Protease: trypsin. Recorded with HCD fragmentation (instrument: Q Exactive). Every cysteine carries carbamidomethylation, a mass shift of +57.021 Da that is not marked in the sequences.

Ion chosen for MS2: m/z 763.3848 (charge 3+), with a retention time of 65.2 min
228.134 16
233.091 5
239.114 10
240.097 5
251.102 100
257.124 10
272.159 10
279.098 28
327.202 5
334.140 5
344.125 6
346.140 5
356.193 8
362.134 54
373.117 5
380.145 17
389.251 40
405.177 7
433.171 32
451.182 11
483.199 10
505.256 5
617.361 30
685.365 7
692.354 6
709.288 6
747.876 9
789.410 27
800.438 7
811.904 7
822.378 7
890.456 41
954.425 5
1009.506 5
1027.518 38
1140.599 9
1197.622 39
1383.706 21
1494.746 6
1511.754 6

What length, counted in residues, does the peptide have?
Peptide length = 20 residues.

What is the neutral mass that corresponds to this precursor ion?
2287.133 Da; that is (m/z − 1.00728) times 3.

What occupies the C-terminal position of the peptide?
R = arginine.

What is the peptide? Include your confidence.
DYTAVVQQWGLHTGDIDTLR (99%)

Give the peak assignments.
VQ internal 228.13 | HT internal 239.11 | a2 251.10 | QQ internal 257.12 | TAV internal 272.16 | b2 279.10 | VVQ internal 327.20 | VQQ internal 356.19 | b3-H2O 362.13 | b3 380.15 | y3 389.25 | b4-H2O 433.17 | b4 451.18 | y9-H2O++ 505.26 | y5 617.36 | y12++ 692.35 | y13-NH3++ 747.88 | y7 789.41 | y14-NH3++ 811.90 | y8 890.46 | y9-H2O 1009.51 | y9 1027.52 | y10 1140.60 | y11 1197.62 | y12 1383.71 | y13-NH3 1494.75 | y13 1511.75